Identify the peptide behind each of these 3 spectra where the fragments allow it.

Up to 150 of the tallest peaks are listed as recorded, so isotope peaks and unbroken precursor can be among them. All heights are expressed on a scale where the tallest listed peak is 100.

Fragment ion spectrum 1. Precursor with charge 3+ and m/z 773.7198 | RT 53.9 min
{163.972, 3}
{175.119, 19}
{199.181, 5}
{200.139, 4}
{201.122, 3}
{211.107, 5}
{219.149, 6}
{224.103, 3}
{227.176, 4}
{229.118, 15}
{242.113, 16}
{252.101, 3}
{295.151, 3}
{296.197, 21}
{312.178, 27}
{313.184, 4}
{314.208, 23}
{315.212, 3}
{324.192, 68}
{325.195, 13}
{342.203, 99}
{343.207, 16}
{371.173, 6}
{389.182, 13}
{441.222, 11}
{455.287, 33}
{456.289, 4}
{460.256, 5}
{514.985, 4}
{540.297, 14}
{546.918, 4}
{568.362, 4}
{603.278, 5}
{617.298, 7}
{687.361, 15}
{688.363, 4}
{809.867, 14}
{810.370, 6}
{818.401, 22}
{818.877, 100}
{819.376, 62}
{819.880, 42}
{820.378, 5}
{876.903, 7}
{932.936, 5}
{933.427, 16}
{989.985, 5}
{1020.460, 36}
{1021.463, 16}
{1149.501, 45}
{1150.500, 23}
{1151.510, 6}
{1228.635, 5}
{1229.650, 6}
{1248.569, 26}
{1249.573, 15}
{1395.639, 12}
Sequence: [+27.9949]-ISLLLDPGSFVESDMFVEHR - 0.90
Calculated mass: 2318.1253 Da | Mass error: +5.3 ppm | Cleavages seen: 15 of 19
Fragment ions: y1 (175.12); y2 (312.18); y3 (441.22); y4 (540.30); y5 (687.36); y6 (818.40); y7 (933.43); y8 (1020.46); y9 (1149.50); y10 (1248.57); y11 (1395.64); y14(2+) (818.88); y16(2+) (932.94); b2 (229.12); b3 (342.20); b4 (455.29); y2-NH3 (295.15); y14-H2O(2+) (809.87); b2-H2O (211.11); b3-H2O (324.19); a2 (201.12); a3 (314.21); int. LL-CO (199.18); int. PGS-H2O (224.10); int. LL (227.18); int. PGS (242.11); int. PGSF (389.18); int. PGSFVE (617.30); y2 13C (313.18); a3 13C (315.21); b3-H2O 13C (325.20); b3 13C (343.21); b4 13C (456.29); y5 13C (688.36); y14-H2O(2+) 13C (810.37); y14(2+) 13C (819.38); y14(2+) 13C2 (819.88); y14(2+) 13C3 (820.38); y8 13C (1021.46); y9 13C (1150.50); y9 13C2 (1151.51); y10 13C (1249.57)

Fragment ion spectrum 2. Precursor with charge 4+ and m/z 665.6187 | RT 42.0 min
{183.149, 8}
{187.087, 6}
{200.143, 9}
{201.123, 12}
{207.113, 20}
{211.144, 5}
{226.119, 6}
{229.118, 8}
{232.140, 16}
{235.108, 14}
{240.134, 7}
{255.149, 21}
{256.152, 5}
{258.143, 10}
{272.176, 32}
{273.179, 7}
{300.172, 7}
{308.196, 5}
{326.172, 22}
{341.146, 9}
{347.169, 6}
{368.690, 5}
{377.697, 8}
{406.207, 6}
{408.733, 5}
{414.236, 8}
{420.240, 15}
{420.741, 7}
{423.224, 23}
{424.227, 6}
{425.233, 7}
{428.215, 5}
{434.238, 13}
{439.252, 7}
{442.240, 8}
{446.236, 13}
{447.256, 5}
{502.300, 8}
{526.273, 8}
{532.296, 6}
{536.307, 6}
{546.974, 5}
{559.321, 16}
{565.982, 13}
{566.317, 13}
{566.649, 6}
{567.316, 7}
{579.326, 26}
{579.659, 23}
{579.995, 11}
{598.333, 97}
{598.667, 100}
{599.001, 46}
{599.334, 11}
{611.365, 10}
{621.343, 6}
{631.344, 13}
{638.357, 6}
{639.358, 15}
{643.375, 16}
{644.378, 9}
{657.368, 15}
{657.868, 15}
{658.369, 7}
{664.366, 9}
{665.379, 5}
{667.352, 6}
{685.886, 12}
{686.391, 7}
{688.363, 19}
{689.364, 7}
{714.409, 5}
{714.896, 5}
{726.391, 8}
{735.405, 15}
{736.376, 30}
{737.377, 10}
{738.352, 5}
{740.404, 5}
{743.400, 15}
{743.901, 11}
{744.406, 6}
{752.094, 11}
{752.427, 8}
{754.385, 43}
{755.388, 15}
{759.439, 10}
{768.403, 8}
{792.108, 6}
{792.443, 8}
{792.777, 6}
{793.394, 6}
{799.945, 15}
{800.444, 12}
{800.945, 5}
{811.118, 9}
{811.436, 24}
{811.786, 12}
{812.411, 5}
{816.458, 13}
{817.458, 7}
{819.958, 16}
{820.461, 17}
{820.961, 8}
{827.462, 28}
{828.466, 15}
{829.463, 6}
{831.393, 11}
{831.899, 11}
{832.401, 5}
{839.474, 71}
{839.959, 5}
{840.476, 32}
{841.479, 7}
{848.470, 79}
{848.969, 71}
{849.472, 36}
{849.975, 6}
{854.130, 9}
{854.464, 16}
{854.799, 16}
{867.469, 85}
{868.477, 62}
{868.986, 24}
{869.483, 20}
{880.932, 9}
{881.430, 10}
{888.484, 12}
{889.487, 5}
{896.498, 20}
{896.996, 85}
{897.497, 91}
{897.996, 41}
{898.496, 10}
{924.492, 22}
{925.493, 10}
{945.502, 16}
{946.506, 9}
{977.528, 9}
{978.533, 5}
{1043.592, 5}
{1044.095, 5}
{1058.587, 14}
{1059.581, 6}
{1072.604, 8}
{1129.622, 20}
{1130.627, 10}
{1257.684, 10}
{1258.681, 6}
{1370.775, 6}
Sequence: VEGRPGASLPPLDLQALEKELVD[+57.0215]R - 0.55
Fragment ions: y2 (347.17); y3 (446.24); y4 (559.32); y5 (688.36); y6 (816.46); y6(2+) (408.73); y7 (945.50); y8 (1058.59); y9 (1129.62); y10 (1257.68); y11 (1370.78); y11(2+) (685.89); y12(2+) (743.40); y13(2+) (799.95); y14(2+) (848.47); y14(3+) (565.98); y15(2+) (897.00); y15(3+) (598.33); y21(3+) (792.11); y22(3+) (811.12); y23(3+) (854.13); b2 (229.12); b4 (442.24); b7 (667.35); b8 (754.39); b8(2+) (377.70); b9 (867.47); b9(2+) (434.24); y14-NH3(2+) (839.96); y15-NH3(2+) (888.48); b8-H2O (736.38); b8-H2O(2+) (368.69); b9-H2O(2+) (425.23); b12-NH3(2+) (579.33); a2 (201.12); a3 (258.14); a7 (639.36); a8 (726.39); a9 (839.47); int. LP-CO (183.15); int. LP (211.14); int. PGA (226.12); int. LPP (308.20); int. PLD (326.17); int. PPLD (423.22); int. DLQA (428.22); int. PLDL (439.25); int. PPLDL (536.31); int. PLDLQ (567.32); int. PPLDLQ (664.37); int. PPLD 13C (424.23); y14(3+) 13C (566.32); y14(3+) 13C2 (566.65); y15(3+) 13C (598.67); y15(3+) 13C2 (599.00); y15(3+) 13C3 (599.33); y11(2+) 13C (686.39); y5 13C (689.36); b8-H2O 13C (737.38); y12(2+) 13C (743.90); y12(2+) 13C2 (744.41); b8 13C (755.39); y21(3+) 13C (792.44); y21(3+) 13C2 (792.78); y13(2+) 13C (800.44); y13(2+) 13C2 (800.95); y6 13C (817.46); a9 13C (840.48); a9 13C2 (841.48); y14(2+) 13C (848.97); y14(2+) 13C2 (849.47); y14(2+) 13C3 (849.98); y23(3+) 13C (854.46); y23(3+) 13C2 (854.80); b9 13C (868.48); b9 13C2 (869.48); y15(2+) 13C (897.50); y15(2+) 13C2 (898.00); y15(2+) 13C3 (898.50); y7 13C (946.51); y8 13C (1059.58); y9 13C (1130.63); y10 13C (1258.68)

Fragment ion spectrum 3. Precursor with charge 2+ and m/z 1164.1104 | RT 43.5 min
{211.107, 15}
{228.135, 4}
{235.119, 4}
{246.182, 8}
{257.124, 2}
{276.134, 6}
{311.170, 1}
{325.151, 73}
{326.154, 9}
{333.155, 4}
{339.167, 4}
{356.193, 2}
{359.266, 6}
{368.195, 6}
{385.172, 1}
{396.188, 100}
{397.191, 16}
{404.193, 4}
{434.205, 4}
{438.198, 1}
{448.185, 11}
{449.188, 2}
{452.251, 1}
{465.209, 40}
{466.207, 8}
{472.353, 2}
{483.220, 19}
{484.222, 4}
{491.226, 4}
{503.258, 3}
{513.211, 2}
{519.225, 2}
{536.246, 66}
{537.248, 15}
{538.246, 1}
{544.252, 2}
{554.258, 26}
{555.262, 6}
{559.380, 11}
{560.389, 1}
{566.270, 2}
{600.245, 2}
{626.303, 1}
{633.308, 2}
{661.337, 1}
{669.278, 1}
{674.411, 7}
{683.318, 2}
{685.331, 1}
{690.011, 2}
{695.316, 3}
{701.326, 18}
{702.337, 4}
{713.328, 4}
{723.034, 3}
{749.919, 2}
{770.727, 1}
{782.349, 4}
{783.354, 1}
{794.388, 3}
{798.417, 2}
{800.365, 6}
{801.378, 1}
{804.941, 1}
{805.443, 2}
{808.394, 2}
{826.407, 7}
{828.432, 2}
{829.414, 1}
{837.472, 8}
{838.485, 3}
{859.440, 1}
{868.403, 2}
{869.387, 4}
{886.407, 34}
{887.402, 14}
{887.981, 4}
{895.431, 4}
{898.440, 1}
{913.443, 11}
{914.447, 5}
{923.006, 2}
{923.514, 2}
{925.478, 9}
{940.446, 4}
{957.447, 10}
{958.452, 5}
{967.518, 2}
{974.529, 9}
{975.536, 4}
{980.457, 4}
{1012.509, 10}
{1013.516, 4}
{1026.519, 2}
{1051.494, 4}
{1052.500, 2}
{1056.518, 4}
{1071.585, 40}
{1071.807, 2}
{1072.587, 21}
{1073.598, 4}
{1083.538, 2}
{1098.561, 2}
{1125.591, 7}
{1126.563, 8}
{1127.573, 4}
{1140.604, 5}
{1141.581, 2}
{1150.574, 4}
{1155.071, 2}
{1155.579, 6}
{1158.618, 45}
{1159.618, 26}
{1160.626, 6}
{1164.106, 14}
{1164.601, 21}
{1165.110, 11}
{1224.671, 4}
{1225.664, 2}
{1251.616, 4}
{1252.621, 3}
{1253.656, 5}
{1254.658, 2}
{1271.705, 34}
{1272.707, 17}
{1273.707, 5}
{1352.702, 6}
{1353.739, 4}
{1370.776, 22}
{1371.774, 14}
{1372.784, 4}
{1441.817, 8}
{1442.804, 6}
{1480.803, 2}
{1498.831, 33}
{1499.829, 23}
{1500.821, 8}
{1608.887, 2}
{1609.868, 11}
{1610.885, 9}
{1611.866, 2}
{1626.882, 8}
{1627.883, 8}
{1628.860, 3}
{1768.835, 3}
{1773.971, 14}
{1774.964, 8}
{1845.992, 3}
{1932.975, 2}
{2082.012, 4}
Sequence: LD[-18.0106]NASAFQGAVISPHYDSLLVK - 0.85
Calculated mass: 2326.1957 Da | Mass error: +4.5 ppm | Cleavages seen: 19 of 21
Fragment ions: y2 (246.18); y3 (359.27); y4 (472.35); y5 (559.38); y6 (674.41); y7 (837.47); y8 (974.53); y9 (1071.59); y10 (1158.62); y11 (1271.71); y12 (1370.78); y13 (1441.82); y14 (1498.83); y14(2+) (749.92); y15 (1626.88); y16 (1773.97); y17(2+) (923.01); b2 (211.11); b3 (325.15); b4 (396.19); b5 (483.22); b6 (554.26); b7 (701.33); b9 (886.41); b10 (957.45); b11 (1056.52); b17 (1768.84); b20 (2082.01); y10-H2O (1140.60); y10-NH3 (1141.58); y12-NH3 (1353.74); y14-H2O (1480.80); y15-H2O (1608.89); y15-NH3 (1609.87); y15-H2O(2+) (804.94); y21-H2O(2+) (1098.56); b5-H2O (465.21); b6-H2O (536.25); b7-H2O (683.32); b9-H2O (868.40); b9-NH3 (869.39); a4 (368.20); p(2+) (1164.11); int. GAV (228.14); int. PH (235.12); int. QGA (257.12); int. FQ (276.13); int. FQG (333.16); int. QGAV (356.19); int. AFQG (404.19); int. SAFQ (434.21); int. PHYD (513.21); int. PHYDS (600.25); int. PHYDSL (713.33); b3 13C (326.15); b4 13C (397.19); b5 13C (484.22); b6-H2O 13C (537.25); b6 13C (555.26); y5 13C (560.39); y15-H2O(2+) 13C (805.44); y17(2+) 13C (923.51); b10 13C (958.45); y8 13C (975.54); y9 13C (1072.59); y9 13C2 (1073.60); y10 13C (1159.62); y10 13C2 (1160.63); p(2+) 13C (1164.60); p(2+) 13C2 (1165.11); y11 13C (1272.71); y11 13C2 (1273.71); y12 13C (1371.77); y12 13C2 (1372.78); y14 13C (1499.83); y14 13C2 (1500.82); y15-NH3 13C (1610.89); y15 13C (1627.88); y16 13C (1774.96)

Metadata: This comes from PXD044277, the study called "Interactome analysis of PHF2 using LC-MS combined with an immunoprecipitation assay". Derived from Homo sapiens. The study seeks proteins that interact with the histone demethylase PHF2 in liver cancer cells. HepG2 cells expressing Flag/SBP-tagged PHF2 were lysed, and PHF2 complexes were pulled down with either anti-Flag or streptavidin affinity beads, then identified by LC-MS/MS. The sample: strain: HepG2; material: cells; genotype: overexpression of Flag/SBP-tagged PHF2; extract: streptavidin affinity pull-down; treatment: bait: Flag/SBP-PHF2. Proteolysis: trypsin. Instrument: Q Exactive; fragmentation: HCD.